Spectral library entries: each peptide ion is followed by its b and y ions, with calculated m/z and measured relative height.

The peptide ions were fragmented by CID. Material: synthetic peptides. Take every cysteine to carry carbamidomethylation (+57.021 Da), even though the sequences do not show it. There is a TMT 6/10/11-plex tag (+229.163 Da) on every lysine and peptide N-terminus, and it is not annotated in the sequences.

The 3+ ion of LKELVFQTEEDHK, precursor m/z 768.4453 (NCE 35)
896.001 → 100 <b11++>
513.335 → 63 <y2>
658.921 → 55 <b7++>
521.357 → 41 <b5++>
471.823 → 29 <b4++>
594.891 → 29 <b6++>
838.487 → 29 <b10++>
376.276 → 21 <y1>
964.530 → 21 <b12++>
987.494 → 20 <y6>
709.445 → 18 <b8++>
415.281 → 17 <b3++>
886.447 → 17 <y5>
700.512 → 14 <b2>
1041.707 → 14 <b5>
628.362 → 12 <y3>
757.404 → 10 <y4>
942.639 → 10 <b4>
631.814 → 9 <y8++>
1188.776 → 9 <b6>
1262.621 → 9 <y8>
773.966 → 8 <b9++>
829.555 → 7 <b3>
494.251 → 5 <y6++>
981.041 → 5 <y12++>
1115.553 → 4 <y7>
1316.834 → 4 <b7>
257.171 → 3 <y2++>
737.891 → 3 <y10++>
1361.690 → 3 <y9>
343.254 → 2 <b1>
558.280 → 2 <y7++>
681.349 → 2 <y9++>
1790.994 → 2 <b11>
314.684 → 1 <y3++>
350.760 → 1 <b2++>
443.727 → 1 <y5++>
1417.882 → 1 <b8>
1474.774 → 1 <y10>
1546.925 → 1 <b9>

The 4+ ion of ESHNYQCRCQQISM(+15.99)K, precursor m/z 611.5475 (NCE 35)
574.753 → 100 <b7++>
860.878 → 37 <b11++>
349.177 → 17 <b4++>
792.386 → 16 <y10++>
796.848 → 13 <b10++>
376.276 → 11 <y1>
430.709 → 11 <b5++>
523.311 → 11 <y2>
583.304 → 11 <b3>
873.918 → 11 <y11++>
917.420 → 11 <b12++>
728.357 → 9 <y9++>
723.427 → 7 <y4>
494.738 → 5 <b6++>
640.960 → 5 <b13+++>
695.659 → 5 <y14+++>
305.675 → 4 <y3++>
531.568 → 4 <b10+++>
292.156 → 3 <b3++>
697.347 → 3 <b4>
930.939 → 3 <y12++>
359.213 → 2 <b1>
362.217 → 2 <y4++>
446.245 → 2 <b2>
570.291 → 2 <y7++>
648.342 → 2 <y8++>
689.971 → 2 <b14+++>
732.819 → 2 <b9++>
488.882 → 1 <b9+++>
528.593 → 1 <y10+++>
652.804 → 1 <b8++>
960.936 → 1 <b13++>

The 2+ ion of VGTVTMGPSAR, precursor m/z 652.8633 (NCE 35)
976.488 → 100 <y10>
818.419 → 53 <y8>
875.486 → 42 <b7>
487.308 → 39 <b3>
687.424 → 34 <b5>
719.350 → 34 <y7>
586.376 → 29 <b4>
329.239 → 26 <b1>
919.467 → 16 <y9>
1130.608 → 16 <b10>
618.303 → 13 <y6>
386.260 → 11 <b2>
1059.571 → 11 <b9>
430.241 → 8 <y4>
488.748 → 8 <y10++>

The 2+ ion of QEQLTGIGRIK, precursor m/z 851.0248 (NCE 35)
829.462 → 100 <b5>
1214.778 → 76 <y9>
973.636 → 67 <y7>
487.271 → 64 <b2>
1343.821 → 63 <y10>
728.414 → 61 <b4>
672.414 → 59 <y10++>
615.330 → 57 <b3>
607.893 → 56 <y9++>
702.482 → 53 <y4>
872.588 → 52 <y6>
376.276 → 48 <y1>
606.849 → 48 <b9++>
999.567 → 40 <b7>
1086.720 → 40 <y8>
358.229 → 36 <b1>
1212.690 → 36 <b9>
1325.774 → 33 <b10>
886.483 → 25 <b6>
489.360 → 23 <y2>
663.391 → 19 <b10++>
815.566 → 16 <y5>
1056.589 → 12 <b8>
645.461 → 8 <y3>
543.863 → 3 <y8++>

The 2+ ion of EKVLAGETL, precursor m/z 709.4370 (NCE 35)
643.890 → 100 <b8++>
593.366 → 74 <b7++>
500.334 → 44 <b5++>
464.815 → 36 <b4++>
528.845 → 14 <b6++>
359.213 → 13 <b1>
928.623 → 10 <b4>
815.539 → 7 <b3>
1059.661 → 6 <y8>
999.660 → 5 <b5>
1185.724 → 5 <b7>
716.471 → 3 <b2>
233.150 → 2 <y2>
603.335 → 2 <y6>
1056.682 → 2 <b6>
530.334 → 1 <y8++>
702.403 → 1 <y7>

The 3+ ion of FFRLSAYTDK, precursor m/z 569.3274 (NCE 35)
665.372 → 100 <y9++>
376.276 → 83 <y1>
592.350 → 52 <y3>
491.303 → 35 <y2>
755.414 → 25 <y4>
377.239 → 22 <b1>
340.708 → 20 <b3++>
440.766 → 10 <b5++>
557.816 → 10 <b7++>
826.451 → 10 <y5>
476.284 → 8 <b6++>
524.307 → 8 <b2>
608.340 → 8 <b8++>
913.483 → 8 <y6>
378.210 → 5 <y4++>
1026.567 → 5 <y7>
591.838 → 2 <y8++>
951.561 → 2 <b6>
1114.625 → 2 <b7>
1330.699 → 2 <b9>

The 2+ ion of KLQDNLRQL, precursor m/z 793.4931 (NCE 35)
643.389 → 100 <y5>
943.598 → 85 <b4>
663.917 → 26 <b7++>
727.946 → 23 <b8++>
587.428 → 14 <b1>
472.302 → 10 <b4++>
999.558 → 10 <y8>
529.346 → 8 <y4>
585.866 → 6 <b6++>
700.512 → 6 <b2>
758.416 → 5 <y6>
828.571 → 4 <b3>
886.474 → 4 <y7>
1057.641 → 4 <b5>
1170.725 → 3 <b6>
416.262 → 2 <y3>

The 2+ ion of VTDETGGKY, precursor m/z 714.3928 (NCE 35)
545.313 → 100 <b3>
883.472 → 84 <y6>
623.856 → 50 <b8++>
1099.547 → 50 <y8>
754.430 → 31 <y5>
674.356 → 26 <b4>
329.239 → 21 <b1>
653.382 → 21 <y4>
998.499 → 16 <y7>
775.404 → 10 <b5>
430.286 → 9 <b2>
596.361 → 8 <y3>
539.339 → 5 <y2>
832.425 → 5 <b6>
889.446 → 4 <b7>

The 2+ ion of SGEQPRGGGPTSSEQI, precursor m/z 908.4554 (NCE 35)
842.908 → 100 <b15++>
778.879 → 55 <b14++>
631.325 → 28 <b4>
1185.586 → 17 <y12>
503.266 → 16 <b3>
714.357 → 15 <b13++>
884.479 → 14 <b6>
721.847 → 10 <y14++>
998.522 → 7 <b8>
627.325 → 6 <b11++>
818.389 → 6 <y8>
1499.708 → 5 <y15>
1055.543 → 4 <b9>
1088.533 → 4 <y11>
1313.644 → 4 <y13>
657.326 → 3 <y13++>
664.315 → 3 <y6>
932.432 → 3 <y10>
941.500 → 3 <b7>
1253.644 → 3 <b11>
1556.750 → 3 <b14>
499.764 → 2 <b8++>
728.378 → 2 <b5>
750.358 → 2 <y15++>
317.202 → 1 <b1>
374.224 → 1 <b2>
670.841 → 1 <b12++>
761.368 → 1 <y7>

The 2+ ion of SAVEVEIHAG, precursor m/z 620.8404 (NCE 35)
547.806 → 100 <b8++>
583.324 → 75 <b9++>
957.545 → 46 <b7>
844.461 → 30 <b6>
284.135 → 11 <y3>
397.219 → 7 <y4>
715.419 → 5 <b5>
487.308 → 3 <b3>
526.262 → 2 <y5>
388.239 → 1 <b2>
616.350 → 1 <b4>
853.441 → 1 <y8>

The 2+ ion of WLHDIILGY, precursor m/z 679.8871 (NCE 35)
504.297 → 100 <b6++>
447.755 → 63 <b5++>
589.350 → 54 <b8++>
560.839 → 47 <b7++>
391.213 → 25 <b4++>
1007.588 → 18 <b6>
894.503 → 12 <b5>
352.187 → 5 <y3>
781.419 → 5 <b4>
465.271 → 3 <y4>
666.393 → 3 <b3>
578.355 → 2 <y5>
239.103 → 1 <y2>
529.334 → 1 <b2>

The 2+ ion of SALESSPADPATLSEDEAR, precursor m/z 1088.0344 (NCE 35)
630.366 → 100 <b4>
804.430 → 90 <b6>
1371.639 → 64 <y13>
717.398 → 60 <b5>
501.323 → 39 <b3>
972.520 → 31 <b8>
1545.703 → 31 <y15>
388.239 → 27 <b2>
375.199 → 21 <y3>
1458.671 → 18 <y14>
706.300 → 16 <y6>
1203.549 → 16 <y11>
920.432 → 15 <y8>
602.278 → 13 <y11++>
819.384 → 13 <y7>
1800.870 → 13 <b16>
1674.745 → 12 <y16>
490.226 → 11 <y4>
1255.637 → 7 <b11>
1929.913 → 7 <b17>
317.202 → 6 <b1>
991.469 → 6 <y9>
619.268 → 5 <y5>
1356.684 → 5 <b12>
1469.769 → 5 <b13>
1685.843 → 5 <b15>
1787.829 → 5 <y17>
1274.586 → 4 <y12>
1556.801 → 3 <b14>
1858.866 → 3 <y18>
496.238 → 2 <y9++>
901.483 → 2 <b7>
1184.600 → 2 <b10>
894.418 → 1 <y17++>

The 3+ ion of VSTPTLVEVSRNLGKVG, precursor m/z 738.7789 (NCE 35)
943.549 → 100 <y16++>
849.509 → 54 <y14++>
579.861 → 46 <y9++>
1020.615 → 28 <b15++>
828.503 → 24 <b6>
589.387 → 22 <y4>
1056.614 → 21 <b8>
816.514 → 19 <y6>
329.239 → 16 <b1>
517.318 → 16 <b3>
715.419 → 16 <b5>
702.471 → 15 <y5>
927.571 → 15 <b7>
416.271 → 10 <b2>
699.911 → 10 <b11++>
813.475 → 10 <b13++>
900.033 → 10 <y15++>
644.383 → 9 <y10++>
800.983 → 6 <y13++>
530.327 → 4 <y8++>
532.366 → 4 <y3>
693.917 → 4 <y11++>
750.459 → 4 <y12++>
1059.647 → 4 <y8>
1155.682 → 4 <b9>
1287.758 → 4 <y10>
486.811 → 3 <y7++>
614.371 → 3 <b4>
756.933 → 3 <b12++>
841.986 → 3 <b14++>
1158.716 → 3 <y9>
1386.827 → 3 <y11>
972.615 → 1 <y7>
1242.714 → 1 <b10>

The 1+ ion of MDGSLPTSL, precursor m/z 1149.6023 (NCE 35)
733.375 → 100 <b5>
620.291 → 58 <b4>
476.238 → 38 <b2>
1018.508 → 15 <b8>
931.476 → 13 <b7>
533.259 → 10 <b3>
361.211 → 4 <b1>
830.428 → 4 <b6>
417.234 → 2 <y4>